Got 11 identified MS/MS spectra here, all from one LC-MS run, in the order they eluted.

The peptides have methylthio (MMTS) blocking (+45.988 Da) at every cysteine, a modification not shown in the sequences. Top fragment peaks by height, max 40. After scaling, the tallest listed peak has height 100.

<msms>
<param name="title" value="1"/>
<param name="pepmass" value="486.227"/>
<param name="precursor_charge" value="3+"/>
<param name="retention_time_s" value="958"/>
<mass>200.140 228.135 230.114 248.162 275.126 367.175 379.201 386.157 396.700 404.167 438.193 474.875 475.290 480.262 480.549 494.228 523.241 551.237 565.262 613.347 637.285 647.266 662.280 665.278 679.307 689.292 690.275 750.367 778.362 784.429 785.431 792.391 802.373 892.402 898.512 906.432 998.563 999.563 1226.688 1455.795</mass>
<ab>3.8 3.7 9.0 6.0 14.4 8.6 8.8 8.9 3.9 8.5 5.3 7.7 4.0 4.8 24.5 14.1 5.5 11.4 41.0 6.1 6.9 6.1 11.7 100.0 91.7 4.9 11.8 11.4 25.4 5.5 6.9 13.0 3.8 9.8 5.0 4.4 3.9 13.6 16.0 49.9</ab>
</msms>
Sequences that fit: {"HHEFNINADMTK": "confident"}
Theoretical neutral mass: 1455.6565 Da
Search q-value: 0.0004
Neutral mass: 1455.659 Da
Stretches of unproven order: T11-K12
Annotated peaks: y2 = 248.162 | y3 = 379.201 | y4 = 494.228 | y5 = 565.262 | y6 = 679.307 | y7 = 792.391 | y7^2 = 396.700 | y8 = 906.432 | b2 = 275.126 | b3 = 404.167 | b4 = 551.237 | b5 = 665.278 | b6 = 778.362 | b7 = 892.402 | y6-NH3 = 662.280 | b3-H2O = 386.157 | b5-H2O = 647.266 | b7-NH3^2 = 438.193 | a4 = 523.241 | a5 = 637.285 | a6 = 750.367 | precursor-NH3^3 = 480.549 | internal NI-CO = 200.140 | internal NI = 228.135

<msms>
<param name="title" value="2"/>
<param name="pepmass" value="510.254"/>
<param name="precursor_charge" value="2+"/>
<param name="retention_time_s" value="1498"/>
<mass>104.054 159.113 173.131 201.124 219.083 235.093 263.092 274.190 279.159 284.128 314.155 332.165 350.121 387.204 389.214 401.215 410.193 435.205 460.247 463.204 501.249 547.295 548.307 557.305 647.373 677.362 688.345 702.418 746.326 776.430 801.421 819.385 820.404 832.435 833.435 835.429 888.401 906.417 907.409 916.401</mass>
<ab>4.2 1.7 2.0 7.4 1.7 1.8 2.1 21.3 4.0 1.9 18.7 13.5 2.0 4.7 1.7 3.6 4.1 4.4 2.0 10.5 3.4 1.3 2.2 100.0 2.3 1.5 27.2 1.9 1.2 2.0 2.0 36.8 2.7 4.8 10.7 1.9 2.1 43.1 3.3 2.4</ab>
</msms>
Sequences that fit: {"ISMMPADVR": "confident"}
Theoretical neutral mass: 1018.4940 Da
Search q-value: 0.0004
Neutral mass: 1018.493 Da
Stretches of unproven order: V8-R9
Annotated peaks: y2 = 274.190 | y3 = 389.214 | y4 = 460.247 | y5 = 557.305 | y5^2 = 279.159 | y6 = 688.345 | y7 = 819.385 | y7^2 = 410.193 | y8 = 906.417 | b2 = 201.124 | b3 = 332.165 | b4 = 463.204 | b7 = 746.326 | y8-H2O = 888.401 | b3-H2O = 314.155 | a2 = 173.131 | a4 = 435.205 | precursor-H2O^2 = 501.249 | internal SM = 219.083 | internal MM-CO = 235.093 | internal MM = 263.092 | internal PAD = 284.128 | internal SMM = 350.121 | M immonium = 104.054 | y8 13C = 907.409

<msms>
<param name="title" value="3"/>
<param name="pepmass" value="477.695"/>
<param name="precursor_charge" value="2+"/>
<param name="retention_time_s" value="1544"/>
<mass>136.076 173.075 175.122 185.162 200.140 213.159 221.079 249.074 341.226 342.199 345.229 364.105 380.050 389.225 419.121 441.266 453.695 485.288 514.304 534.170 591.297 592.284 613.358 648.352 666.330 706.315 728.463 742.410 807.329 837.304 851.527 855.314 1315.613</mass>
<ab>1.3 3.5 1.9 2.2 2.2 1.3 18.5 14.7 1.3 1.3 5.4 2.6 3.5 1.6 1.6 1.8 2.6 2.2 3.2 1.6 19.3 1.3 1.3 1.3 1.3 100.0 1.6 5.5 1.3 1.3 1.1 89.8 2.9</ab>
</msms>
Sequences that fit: {"VCDDMGIR": "confident"}
Theoretical neutral mass: 953.3769 Da
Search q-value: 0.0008
Neutral mass: 953.375 Da
Stretches of unproven order: D4-M5, G6-I7
Annotated peaks: y1 = 175.122 | y3 = 345.229 | y5 = 591.297 | y6 = 706.315 | y7 = 855.314 | b2 = 249.074 | b3 = 364.105 | y7-H2O = 837.304 | a2 = 221.079 | internal DDMG = 419.121

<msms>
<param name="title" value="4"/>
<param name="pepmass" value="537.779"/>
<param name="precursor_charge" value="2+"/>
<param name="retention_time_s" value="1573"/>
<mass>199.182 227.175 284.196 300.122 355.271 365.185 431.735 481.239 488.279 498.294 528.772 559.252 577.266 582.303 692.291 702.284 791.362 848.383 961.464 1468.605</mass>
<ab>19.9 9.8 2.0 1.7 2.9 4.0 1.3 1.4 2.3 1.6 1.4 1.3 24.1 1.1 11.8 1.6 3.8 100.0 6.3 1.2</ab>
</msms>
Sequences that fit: {"LIGVDPDSMK": "confident"}
Theoretical neutral mass: 1073.5427 Da
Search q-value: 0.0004
Neutral mass: 1073.543 Da
Stretches of unproven order: P6-D7, S8-K10
Annotated peaks: y3 = 365.185 | y5 = 577.266 | y6 = 692.291 | y7 = 791.362 | y8 = 848.383 | y9 = 961.464 | y9^2 = 481.239 | b2 = 227.175 | b3 = 284.196 | b5 = 498.294 | y5-H2O = 559.252 | a2 = 199.182 | precursor-H2O^2 = 528.772 | internal PDS = 300.122

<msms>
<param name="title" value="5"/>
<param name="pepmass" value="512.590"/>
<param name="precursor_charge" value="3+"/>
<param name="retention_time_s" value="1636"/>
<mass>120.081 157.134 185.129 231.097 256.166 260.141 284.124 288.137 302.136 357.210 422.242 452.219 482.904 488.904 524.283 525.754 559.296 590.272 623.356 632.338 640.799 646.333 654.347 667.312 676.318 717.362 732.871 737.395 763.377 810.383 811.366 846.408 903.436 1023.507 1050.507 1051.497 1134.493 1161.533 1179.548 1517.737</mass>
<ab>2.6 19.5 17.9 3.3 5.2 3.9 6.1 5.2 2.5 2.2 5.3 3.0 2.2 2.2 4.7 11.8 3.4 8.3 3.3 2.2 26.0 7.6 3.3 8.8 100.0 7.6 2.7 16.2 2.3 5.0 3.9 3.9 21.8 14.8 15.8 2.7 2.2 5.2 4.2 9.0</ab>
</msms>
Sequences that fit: {"ALATEFGEASHGFAK": "confident"}
Theoretical neutral mass: 1534.7416 Da
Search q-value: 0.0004
Neutral mass: 1534.748 Da
Stretches of unproven order: G12-K15
Annotated peaks: y4 = 422.242 | y5 = 559.296 | y6 = 646.333 | y7 = 717.362 | y8 = 846.408 | y9 = 903.436 | y9^2 = 452.219 | y10 = 1050.507 | y10^2 = 525.754 | y11 = 1179.548 | y11^2 = 590.272 | y12^2 = 640.799 | y13^2 = 676.318 | y14^2 = 732.871 | y14^3 = 488.904 | b2 = 185.129 | b3 = 256.166 | b4 = 357.210 | y11-H2O = 1161.533 | y13-H2O^2 = 667.312 | a2 = 157.134 | internal TE = 231.097 | internal ATE-H2O = 284.124 | internal ATE = 302.136 | F immonium = 120.081 | y10 13C = 1051.497

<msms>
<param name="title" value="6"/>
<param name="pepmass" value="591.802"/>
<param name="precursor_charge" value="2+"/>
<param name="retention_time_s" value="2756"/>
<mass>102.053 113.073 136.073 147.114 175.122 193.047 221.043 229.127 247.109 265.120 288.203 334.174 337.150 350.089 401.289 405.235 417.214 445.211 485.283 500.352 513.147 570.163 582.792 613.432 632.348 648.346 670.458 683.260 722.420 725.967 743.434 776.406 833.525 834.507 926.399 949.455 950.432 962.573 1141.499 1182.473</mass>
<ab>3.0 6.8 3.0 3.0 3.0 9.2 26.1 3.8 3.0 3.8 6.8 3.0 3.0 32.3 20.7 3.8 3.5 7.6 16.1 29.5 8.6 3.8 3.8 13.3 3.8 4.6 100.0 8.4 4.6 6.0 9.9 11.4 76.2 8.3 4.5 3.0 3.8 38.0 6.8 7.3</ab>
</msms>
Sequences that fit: {"CAEYGLVLLR": "confident"}
Theoretical neutral mass: 1181.5937 Da
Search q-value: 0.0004
Neutral mass: 1181.589 Da
Stretches of unproven order: C1-A2
Annotated peaks: y1 = 175.122 | y2 = 288.203 | y3 = 401.289 | y4 = 500.352 | y5 = 613.432 | y6 = 670.458 | y7 = 833.525 | y8 = 962.573 | b2 = 221.043 | b3 = 350.089 | b4 = 513.147 | b5 = 570.163 | b6 = 683.260 | a2 = 193.047 | precursor-H2O^2 = 582.792 | internal YGL = 334.174 | E immonium = 102.053 | Y immonium = 136.073

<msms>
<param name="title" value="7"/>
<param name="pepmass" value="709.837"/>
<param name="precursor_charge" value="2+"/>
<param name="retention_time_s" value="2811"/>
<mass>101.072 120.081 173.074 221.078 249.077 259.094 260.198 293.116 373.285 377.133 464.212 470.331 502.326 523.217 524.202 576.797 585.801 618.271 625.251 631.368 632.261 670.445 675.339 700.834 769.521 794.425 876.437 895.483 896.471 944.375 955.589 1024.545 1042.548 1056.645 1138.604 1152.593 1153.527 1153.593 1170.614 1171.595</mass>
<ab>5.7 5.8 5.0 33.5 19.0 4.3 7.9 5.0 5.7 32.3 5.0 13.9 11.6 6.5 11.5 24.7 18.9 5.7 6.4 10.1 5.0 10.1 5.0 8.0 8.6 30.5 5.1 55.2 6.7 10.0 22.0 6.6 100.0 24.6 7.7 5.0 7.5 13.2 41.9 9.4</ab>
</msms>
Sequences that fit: {"CVQFTYEELIK": "confident"}
Theoretical neutral mass: 1417.6622 Da
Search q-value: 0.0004
Neutral mass: 1417.659 Da
Stretches of unproven order: C1-V2, I10-K11
Annotated peaks: y2 = 260.198 | y3 = 373.285 | y4 = 502.326 | y5 = 631.368 | y6 = 794.425 | y7 = 895.483 | y8 = 1042.548 | y9 = 1170.614 | y9^2 = 585.801 | b2 = 249.077 | b3 = 377.133 | b4 = 524.202 | b5 = 625.251 | y8-H2O = 1024.545 | y9-H2O = 1152.593 | y9-NH3 = 1153.593 | y9-H2O^2 = 576.797 | a2 = 221.078 | precursor-H2O^2 = 700.834 | internal EE = 259.094 | internal YE = 293.116 | Q immonium = 101.072 | F immonium = 120.081 | y7 13C = 896.471

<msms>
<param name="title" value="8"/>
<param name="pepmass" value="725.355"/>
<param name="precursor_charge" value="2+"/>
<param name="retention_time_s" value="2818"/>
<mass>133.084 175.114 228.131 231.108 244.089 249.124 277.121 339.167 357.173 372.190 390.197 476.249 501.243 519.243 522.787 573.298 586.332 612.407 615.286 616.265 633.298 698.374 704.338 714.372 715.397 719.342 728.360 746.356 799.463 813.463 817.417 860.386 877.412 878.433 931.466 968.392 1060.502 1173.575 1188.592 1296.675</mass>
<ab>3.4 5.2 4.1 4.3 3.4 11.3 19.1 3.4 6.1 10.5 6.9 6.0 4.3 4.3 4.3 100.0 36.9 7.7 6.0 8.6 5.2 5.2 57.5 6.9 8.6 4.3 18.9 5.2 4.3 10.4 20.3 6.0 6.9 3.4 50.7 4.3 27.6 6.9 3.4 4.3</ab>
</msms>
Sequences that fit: {"EFLENLMPEATR": "confident"}
Theoretical neutral mass: 1448.6970 Da
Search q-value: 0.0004
Neutral mass: 1448.695 Da
Stretches of unproven order: E1-F2, E9-T11
Annotated peaks: y1 = 175.114 | y4 = 476.249 | y5 = 573.298 | y6 = 704.338 | y7 = 817.417 | y8 = 931.466 | y9 = 1060.502 | y10 = 1173.575 | b2 = 277.121 | b3 = 390.197 | b4 = 519.243 | b5 = 633.298 | b6 = 746.356 | b7 = 877.412 | b3-H2O = 372.190 | b4-H2O = 501.243 | b5-H2O = 615.286 | b5-NH3 = 616.265 | b6-H2O = 728.360 | b7-NH3 = 860.386 | a2 = 249.124 | internal NL = 228.131 | internal EN = 244.089 | internal LEN-H2O = 339.167 | internal LEN = 357.173

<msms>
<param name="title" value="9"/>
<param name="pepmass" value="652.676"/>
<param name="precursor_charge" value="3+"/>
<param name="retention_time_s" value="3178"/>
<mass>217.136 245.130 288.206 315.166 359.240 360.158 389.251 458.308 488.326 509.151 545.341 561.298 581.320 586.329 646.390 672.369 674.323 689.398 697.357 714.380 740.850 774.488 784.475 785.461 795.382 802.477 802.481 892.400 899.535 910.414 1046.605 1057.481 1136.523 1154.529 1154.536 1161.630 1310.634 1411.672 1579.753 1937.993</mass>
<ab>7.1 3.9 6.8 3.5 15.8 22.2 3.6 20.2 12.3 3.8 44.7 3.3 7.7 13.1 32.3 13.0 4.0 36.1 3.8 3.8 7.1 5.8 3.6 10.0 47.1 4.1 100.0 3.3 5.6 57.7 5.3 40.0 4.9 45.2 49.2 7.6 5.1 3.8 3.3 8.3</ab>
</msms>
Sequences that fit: {"KLFVSNLPFDCTSVALR": "confident"}
Theoretical neutral mass: 1955.0009 Da
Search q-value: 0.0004
Neutral mass: 1955.006 Da
Stretches of unproven order: K1-F3, S5-N6, L16-R17
Annotated peaks: y2 = 288.206 | y3 = 359.240 | y4 = 458.308 | y5 = 545.341 | y6 = 646.390 | y7 = 795.382 | y8 = 910.414 | y9 = 1057.481 | y10 = 1154.536 | b3 = 389.251 | b4 = 488.326 | b6 = 689.398 | b7 = 802.481 | b8 = 899.535 | b9 = 1046.605 | b10 = 1161.630 | b10^2 = 581.320 | b11 = 1310.634 | b12 = 1411.672 | y8-H2O = 892.400 | y10-H2O = 1136.523 | b6-NH3 = 672.369 | b7-H2O = 784.475 | b7-NH3 = 785.461 | b13-H2O^2 = 740.850 | b14-H2O = 1579.753 | a7 = 774.488 | internal PF-CO = 217.136 | internal PF = 245.130 | internal SNL = 315.166 | internal PFD = 360.158 | internal PFDC = 509.151

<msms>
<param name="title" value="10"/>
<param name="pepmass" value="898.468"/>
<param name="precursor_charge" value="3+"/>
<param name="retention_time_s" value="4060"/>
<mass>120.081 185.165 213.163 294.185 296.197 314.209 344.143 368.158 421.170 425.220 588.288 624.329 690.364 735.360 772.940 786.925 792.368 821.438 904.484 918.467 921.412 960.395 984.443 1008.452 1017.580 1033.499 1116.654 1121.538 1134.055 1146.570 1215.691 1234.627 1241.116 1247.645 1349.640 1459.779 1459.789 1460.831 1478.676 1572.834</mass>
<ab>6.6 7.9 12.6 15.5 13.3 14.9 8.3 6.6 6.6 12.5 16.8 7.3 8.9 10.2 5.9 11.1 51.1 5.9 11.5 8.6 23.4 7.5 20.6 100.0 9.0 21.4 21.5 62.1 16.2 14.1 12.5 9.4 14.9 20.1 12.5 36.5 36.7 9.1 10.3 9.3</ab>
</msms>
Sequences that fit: {"IVTLPTHPSAVVEDIISEGFYMFK": "confident"}
Theoretical neutral mass: 2692.3822 Da
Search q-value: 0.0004
Neutral mass: 2692.382 Da
Stretches of unproven order: I1-V2, P5-A10, F23-K24
Annotated peaks: y2 = 294.185 | y3 = 425.220 | y4 = 588.288 | y5 = 735.360 | y6 = 792.368 | y7 = 921.412 | y8 = 1008.452 | y9 = 1121.538 | y10 = 1234.627 | y11 = 1349.640 | y12 = 1478.676 | y20^2 = 1134.055 | y22^2 = 1241.116 | b2 = 213.163 | b3 = 314.209 | b10 = 1017.580 | b11 = 1116.654 | b12 = 1215.691 | b14 = 1459.779 | b15 = 1572.834 | b15^2 = 786.925 | b3-H2O = 296.197 | a2 = 185.165 | internal VED = 344.143 | internal GFY = 368.158 | internal SEGF = 421.170 | F immonium = 120.081

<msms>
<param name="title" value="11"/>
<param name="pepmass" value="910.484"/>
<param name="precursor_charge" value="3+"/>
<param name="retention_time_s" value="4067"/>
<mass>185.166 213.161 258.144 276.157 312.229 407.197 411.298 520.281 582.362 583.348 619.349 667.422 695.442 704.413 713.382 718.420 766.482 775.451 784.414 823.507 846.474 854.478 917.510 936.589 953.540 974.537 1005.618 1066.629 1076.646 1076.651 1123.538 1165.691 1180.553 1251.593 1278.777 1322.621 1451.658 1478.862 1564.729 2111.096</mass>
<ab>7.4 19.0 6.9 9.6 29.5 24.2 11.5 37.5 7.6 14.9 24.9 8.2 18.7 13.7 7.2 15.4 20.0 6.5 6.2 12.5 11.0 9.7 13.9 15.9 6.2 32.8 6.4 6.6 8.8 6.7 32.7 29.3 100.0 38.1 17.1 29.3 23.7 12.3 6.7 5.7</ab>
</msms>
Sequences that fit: {"VIVVGGGLAGLSAAIEAAGCGAQVVLMEK": "confident"}
Theoretical neutral mass: 2728.4326 Da
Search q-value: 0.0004
Neutral mass: 2728.430 Da
Stretches of unproven order: V1-I2, S12-A14, E28-K29
Annotated peaks: y2 = 276.157 | y3 = 407.197 | y4 = 520.281 | y5 = 619.349 | y6 = 718.420 | y7 = 846.474 | y8 = 917.510 | y9 = 974.537 | y10 = 1123.538 | y11 = 1180.553 | y12 = 1251.593 | y13 = 1322.621 | y14 = 1451.658 | b2 = 213.161 | b3 = 312.229 | b4 = 411.298 | b7 = 582.362 | b8 = 695.442 | b9 = 766.482 | b10 = 823.507 | b11 = 936.589 | b14 = 1165.691 | b15 = 1278.777 | b17 = 1478.862 | b24 = 2111.096 | y2-H2O = 258.144 | b12-H2O = 1005.618 | b13-H2O = 1076.646 | a2 = 185.166

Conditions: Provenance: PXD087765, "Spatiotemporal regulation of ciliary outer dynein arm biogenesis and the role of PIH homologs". The specimen is from Trypanosoma brucei. The proteins underwent trypsin digestion. The spectra were recorded on TripleTOF 5600.